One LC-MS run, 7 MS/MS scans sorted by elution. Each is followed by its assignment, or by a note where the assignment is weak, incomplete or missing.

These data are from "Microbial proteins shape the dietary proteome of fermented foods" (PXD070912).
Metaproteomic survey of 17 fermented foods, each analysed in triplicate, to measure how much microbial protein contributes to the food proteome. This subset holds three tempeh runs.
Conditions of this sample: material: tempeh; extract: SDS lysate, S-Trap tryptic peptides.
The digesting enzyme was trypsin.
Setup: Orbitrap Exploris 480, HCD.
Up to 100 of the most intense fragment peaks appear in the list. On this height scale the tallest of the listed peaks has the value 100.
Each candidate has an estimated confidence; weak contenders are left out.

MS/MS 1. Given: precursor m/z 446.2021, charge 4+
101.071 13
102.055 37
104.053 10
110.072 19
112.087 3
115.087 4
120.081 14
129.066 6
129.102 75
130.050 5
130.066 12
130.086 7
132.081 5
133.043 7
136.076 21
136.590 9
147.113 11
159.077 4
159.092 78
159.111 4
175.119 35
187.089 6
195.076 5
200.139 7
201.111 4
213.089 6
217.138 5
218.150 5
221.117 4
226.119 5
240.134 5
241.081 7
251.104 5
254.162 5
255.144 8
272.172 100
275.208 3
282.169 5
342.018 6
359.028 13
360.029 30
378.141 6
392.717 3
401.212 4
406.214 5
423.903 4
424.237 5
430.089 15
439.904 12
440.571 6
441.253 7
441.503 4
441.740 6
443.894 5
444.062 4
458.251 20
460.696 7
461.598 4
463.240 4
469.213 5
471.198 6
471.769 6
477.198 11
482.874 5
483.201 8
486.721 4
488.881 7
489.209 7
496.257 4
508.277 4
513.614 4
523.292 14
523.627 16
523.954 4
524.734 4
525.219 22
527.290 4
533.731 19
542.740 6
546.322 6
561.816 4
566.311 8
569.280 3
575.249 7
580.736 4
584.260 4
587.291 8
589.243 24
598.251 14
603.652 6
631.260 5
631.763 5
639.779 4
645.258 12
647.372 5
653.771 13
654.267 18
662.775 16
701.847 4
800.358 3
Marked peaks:
y2: 272.172
imm(W): 159.092
a1: 102.055
y1: 175.119
b9-H2O(2+): 589.243
b8-H2O(2+): 525.219
y3: 458.251
imm(H): 110.072
b10-NH3(2+): 654.267
b10(2+): 662.775
b9(2+): 598.251
b10-H2O(2+): 653.771
imm(Q): 101.071
y2(2+): 136.590
y4: 587.291
y2-NH3: 255.144
b2-H2O: 241.081
b7-H2O(2+): 460.696
b3-H2O: 378.141
y2-H2O: 254.162
y3-NH3(2+): 221.117
y4-H2O: 569.280
imm(R-NH3): 112.087
Peptide matches:
  EEHEQREEQEWPR - likely

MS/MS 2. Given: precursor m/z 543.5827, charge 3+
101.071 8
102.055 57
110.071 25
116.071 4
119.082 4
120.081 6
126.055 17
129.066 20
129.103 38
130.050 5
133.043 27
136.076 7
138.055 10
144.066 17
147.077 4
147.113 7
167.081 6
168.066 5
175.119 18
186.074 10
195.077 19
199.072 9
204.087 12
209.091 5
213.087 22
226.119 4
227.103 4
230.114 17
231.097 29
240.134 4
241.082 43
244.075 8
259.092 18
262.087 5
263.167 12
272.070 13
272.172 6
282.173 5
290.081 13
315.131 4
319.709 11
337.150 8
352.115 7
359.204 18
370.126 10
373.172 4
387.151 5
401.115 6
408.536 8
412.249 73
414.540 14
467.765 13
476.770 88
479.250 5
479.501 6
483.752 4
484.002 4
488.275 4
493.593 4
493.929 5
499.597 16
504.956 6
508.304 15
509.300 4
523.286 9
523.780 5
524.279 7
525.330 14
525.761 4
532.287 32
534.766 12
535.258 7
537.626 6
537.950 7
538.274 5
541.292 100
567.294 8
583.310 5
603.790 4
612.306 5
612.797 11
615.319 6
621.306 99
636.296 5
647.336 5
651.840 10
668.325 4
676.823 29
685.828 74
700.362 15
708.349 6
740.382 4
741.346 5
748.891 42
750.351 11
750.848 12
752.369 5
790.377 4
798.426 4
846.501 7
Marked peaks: none made
Peptide matches: unassigned

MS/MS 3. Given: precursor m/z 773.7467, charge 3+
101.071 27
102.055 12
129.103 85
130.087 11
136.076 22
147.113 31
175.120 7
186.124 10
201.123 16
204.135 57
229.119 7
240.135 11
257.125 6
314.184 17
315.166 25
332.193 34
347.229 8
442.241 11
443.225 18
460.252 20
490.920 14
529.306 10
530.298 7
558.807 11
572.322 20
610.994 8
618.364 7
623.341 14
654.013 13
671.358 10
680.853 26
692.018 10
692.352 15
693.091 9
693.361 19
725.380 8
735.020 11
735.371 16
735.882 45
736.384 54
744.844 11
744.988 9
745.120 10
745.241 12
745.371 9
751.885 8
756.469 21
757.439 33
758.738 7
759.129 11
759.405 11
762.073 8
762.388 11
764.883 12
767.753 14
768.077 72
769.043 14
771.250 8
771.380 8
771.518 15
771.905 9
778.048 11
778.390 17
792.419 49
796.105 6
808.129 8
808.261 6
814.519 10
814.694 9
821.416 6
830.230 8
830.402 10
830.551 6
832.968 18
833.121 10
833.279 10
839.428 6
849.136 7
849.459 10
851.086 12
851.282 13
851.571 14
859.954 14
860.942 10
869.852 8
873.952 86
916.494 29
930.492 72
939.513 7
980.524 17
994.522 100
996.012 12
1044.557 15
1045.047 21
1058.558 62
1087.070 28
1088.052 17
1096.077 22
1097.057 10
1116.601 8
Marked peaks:
b17(2+): 994.522
b15(2+): 873.952
y1-H2O: 129.103
b16(2+): 930.492
prec-NH3(3+): 768.077
b18(2+): 1058.558
y2: 204.135
b13(2+) isotope: 736.384
b14(2+): 792.419
b13(2+): 735.882
y3: 332.193
y1: 147.113
b19(2+): 1087.070
imm(Q): 101.071
y3-NH3: 315.166
imm(Y): 136.076
y4: 460.252
y4-NH3: 443.225
y3-H2O: 314.184
prec-H2O(3+): 767.753
imm(E): 102.055
y4-H2O: 442.241
y1-NH3: 130.087
b10(2+): 558.807
y2-H2O: 186.124
b12(2+): 671.358
b10: 1116.601
internal QQ: 257.125
Peptide matches:
  ALRRPSYTNGPQEIYIQQGK - near certain
PTMs: none
Share of listed intensity explained: 54%
Backbone bonds with an ion: 9 of 19

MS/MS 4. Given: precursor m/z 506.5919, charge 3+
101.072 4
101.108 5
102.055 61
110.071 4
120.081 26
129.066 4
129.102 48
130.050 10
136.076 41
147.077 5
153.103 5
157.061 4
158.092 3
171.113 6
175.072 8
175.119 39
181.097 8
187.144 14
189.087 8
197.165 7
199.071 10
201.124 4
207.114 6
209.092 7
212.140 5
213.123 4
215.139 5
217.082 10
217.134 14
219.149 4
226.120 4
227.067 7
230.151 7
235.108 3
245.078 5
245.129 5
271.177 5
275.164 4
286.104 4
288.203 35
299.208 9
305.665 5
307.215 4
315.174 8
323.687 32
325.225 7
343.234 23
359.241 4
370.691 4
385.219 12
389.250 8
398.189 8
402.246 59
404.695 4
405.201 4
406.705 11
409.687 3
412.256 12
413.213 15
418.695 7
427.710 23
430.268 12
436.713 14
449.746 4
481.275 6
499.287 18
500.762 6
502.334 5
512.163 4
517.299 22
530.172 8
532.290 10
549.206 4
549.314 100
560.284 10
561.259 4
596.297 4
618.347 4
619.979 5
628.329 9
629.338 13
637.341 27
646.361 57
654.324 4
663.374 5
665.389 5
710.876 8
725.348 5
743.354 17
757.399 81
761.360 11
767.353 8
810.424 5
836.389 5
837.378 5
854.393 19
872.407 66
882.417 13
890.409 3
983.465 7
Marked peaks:
y4: 549.314
y6-H2O: 757.399
b8: 872.407
imm(E): 102.055
y3: 402.246
y5: 646.361
y1: 175.119
y2: 288.203
y5(2+): 323.687
imm(F): 120.081
y7-H2O(2+): 427.710
b3: 343.234
b5: 517.299
b8-H2O: 854.393
b5-H2O: 499.287
b7: 743.354
internal TI-CO: 187.144
y7(2+): 436.713
internal PF-CO: 217.134
y5-NH3: 629.338
b4: 430.268
b4-H2O: 412.256
y3-NH3: 385.219
y4-NH3: 532.290
internal ED[-18.0106]-CO: 199.071
internal SE: 217.082
b6-H2O: 628.329
internal SE-CO: 189.087
y5-NH3(2+): 315.174
internal SS: 175.072
y8-H2O: 983.465
b2: 230.151
b3-H2O: 325.225
internal ED[-18.0106]: 227.067
internal TI: 215.139
internal SS-CO: 147.077
y2-NH3: 271.177
a1: 101.108
internal PF: 245.129
b7-H2O: 725.348
b2-H2O: 212.140
internal IS: 201.124
b2-NH3: 213.123
y4(2+): 275.164
internal SS-H2O: 157.061
y1-NH3: 158.092
Peptide matches:
  KTISSED[-18.0106]EPFNLR - long shot
  KTISSE[-18.0106]DEPFNLR - long shot
  KTISS[-18.0106]EDEPFNLR - long shot
  KTISSEDE[-18.0106]PFNLR - long shot

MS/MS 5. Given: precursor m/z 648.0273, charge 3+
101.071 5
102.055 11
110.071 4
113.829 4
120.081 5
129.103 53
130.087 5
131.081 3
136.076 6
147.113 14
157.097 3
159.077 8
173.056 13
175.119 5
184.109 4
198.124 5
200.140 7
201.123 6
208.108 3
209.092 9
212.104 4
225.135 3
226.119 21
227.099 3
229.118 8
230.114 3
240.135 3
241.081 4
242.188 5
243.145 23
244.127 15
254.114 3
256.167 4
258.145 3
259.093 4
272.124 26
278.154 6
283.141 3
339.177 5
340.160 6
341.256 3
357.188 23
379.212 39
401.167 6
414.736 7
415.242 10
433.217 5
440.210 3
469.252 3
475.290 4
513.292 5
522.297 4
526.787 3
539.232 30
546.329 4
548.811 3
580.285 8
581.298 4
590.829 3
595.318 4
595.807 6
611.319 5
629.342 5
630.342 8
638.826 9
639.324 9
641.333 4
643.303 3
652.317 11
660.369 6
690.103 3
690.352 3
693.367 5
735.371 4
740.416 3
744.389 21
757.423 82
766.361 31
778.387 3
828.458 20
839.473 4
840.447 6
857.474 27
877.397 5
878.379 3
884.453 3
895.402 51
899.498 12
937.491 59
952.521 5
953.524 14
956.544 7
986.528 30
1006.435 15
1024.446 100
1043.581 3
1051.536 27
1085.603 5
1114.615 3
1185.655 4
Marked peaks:
y7: 757.423
y1-H2O: 129.103
y7(2+): 379.212
y10: 986.528
b9: 857.474
b8: 744.389
y8: 828.458
y1: 147.113
y9: 899.498
b10: 956.544
b2: 200.140
y8(2+): 414.736
y6: 660.369
b9-NH3: 840.447
internal PNASLQ: 611.319
y1-NH3: 130.087
b11-H2O(2+): 513.292
imm(Q): 101.071
y11: 1085.603
b13: 1185.655
y4: 475.290
b9-H2O: 839.473
b11(2+): 522.297
internal ATG-H2O: 212.104
y5: 546.329
b11: 1043.581
internal AAP: 240.135
b12: 1114.615
b15-NH3(2+): 690.352
internal ATG: 230.114
internal APN: 283.141
b12-H2O(2+): 548.811
y2-NH3: 258.145
y12-H2O(2+): 590.829
Peptide matches:
  AKVATGTDIVSAAPNASLQK - near certain
PTMs: none
Share of listed intensity explained: 36%
Backbone bonds with an ion: 11 of 19

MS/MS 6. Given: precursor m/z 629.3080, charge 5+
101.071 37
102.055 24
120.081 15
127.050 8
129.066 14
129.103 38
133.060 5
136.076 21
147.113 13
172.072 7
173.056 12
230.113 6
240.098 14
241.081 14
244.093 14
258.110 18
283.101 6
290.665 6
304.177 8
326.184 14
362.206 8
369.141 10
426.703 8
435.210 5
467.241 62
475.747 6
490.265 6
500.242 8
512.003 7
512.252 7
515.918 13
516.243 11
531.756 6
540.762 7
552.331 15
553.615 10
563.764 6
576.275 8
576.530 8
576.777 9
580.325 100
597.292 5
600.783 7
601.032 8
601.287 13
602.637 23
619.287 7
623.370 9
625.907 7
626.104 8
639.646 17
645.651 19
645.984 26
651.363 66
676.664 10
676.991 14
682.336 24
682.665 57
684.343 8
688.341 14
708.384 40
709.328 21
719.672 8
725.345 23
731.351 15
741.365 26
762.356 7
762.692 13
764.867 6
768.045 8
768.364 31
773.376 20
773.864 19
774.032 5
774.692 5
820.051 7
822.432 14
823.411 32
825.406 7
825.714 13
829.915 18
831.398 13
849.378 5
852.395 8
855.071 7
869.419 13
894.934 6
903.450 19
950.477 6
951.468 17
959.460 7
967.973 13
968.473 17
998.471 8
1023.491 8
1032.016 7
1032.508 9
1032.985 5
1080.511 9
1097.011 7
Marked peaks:
b4: 580.325
b5: 651.363
b3: 467.241
b6: 708.384
y1-H2O: 129.103
imm(Q): 101.071
b7: 823.411
y7: 741.365
y16(3+) isotope: 645.984
imm(E): 102.055
y15(3+): 602.637
imm(Y): 136.076
y12(2+): 709.328
y13(2+): 773.376
y15(2+): 903.450
y16(3+): 645.651
y14(2+): 829.915
internal QE: 258.110
b8: 951.468
y16(2+) isotope: 968.473
a4: 552.331
y18(3+): 731.351
imm(F): 120.081
internal N[+0.9840]Q: 244.093
y17(3+): 688.341
internal AG: 129.066
internal QE-H2O: 240.098
b5(2+): 326.184
y1: 147.113
y16(2+): 967.973
y8: 869.419
y13(3+): 515.918
internal GN[+0.9840]: 173.056
y14(3+): 553.615
a5: 623.370
b9: 1080.511
y3: 362.206
prec-NH3(5+) isotope: 626.104
y6: 684.343
y17-NH3(2+): 1023.491
y8-NH3: 852.395
y8-NH3(2+): 426.703
y9: 998.471
b2: 304.177
y11-NH3(2+): 619.287
b9(2+): 540.762
prec-NH3(5+): 625.907
y22(3+): 855.071
y16-NH3(2+): 959.460
b9-H2O(2+): 531.756
b4(2+): 290.665
internal QE-CO: 230.113
y15-NH3(2+): 894.934
y13-NH3(2+): 764.867
y10(2+): 563.764
y4: 490.265
y19(3+): 774.032
y8(2+): 435.210
Peptide matches:
  RFYLAGN[+0.9840]QEQEFLKYQQEQGGHQSQK - likely
  RFYLAGNQ[+0.9840]EQEFLKYQQEQGGHQSQK - long shot

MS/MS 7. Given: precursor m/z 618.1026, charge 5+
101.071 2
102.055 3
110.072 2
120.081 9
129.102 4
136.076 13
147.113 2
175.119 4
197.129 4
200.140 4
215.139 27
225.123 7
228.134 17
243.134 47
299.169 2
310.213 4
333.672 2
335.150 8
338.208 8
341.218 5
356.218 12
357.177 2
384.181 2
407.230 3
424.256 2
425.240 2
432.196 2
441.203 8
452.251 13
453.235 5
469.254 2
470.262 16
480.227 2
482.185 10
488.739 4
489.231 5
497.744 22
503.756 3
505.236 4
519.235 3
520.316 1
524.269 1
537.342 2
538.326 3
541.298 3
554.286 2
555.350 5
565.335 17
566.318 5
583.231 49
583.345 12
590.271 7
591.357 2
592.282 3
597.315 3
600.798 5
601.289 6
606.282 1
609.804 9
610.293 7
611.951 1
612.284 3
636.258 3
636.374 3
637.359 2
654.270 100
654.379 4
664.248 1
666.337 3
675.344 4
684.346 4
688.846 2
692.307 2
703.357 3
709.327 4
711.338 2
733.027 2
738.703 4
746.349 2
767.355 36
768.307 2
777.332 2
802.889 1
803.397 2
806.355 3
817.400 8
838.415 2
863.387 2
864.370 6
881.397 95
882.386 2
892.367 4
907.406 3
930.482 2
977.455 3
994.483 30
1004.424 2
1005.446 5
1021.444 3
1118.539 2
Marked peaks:
y9: 994.483
y9(2+): 497.744
imm(Y): 136.076
y5-NH3: 601.289
y9-NH3(2+): 489.231
b13(2+): 684.346
y1: 175.119
y21(3+): 738.703
b7: 709.327
y6: 675.344
y4: 505.236
y9-H2O(2+): 488.739
y9-NH3: 977.455
b7-NH3: 692.307
y7: 838.415
imm(H): 110.072
a1: 101.071
Peptide matches:
  QHDATGVYPGIDIGRDHGTTGVYGLNTDR via the M+1 peak - long shot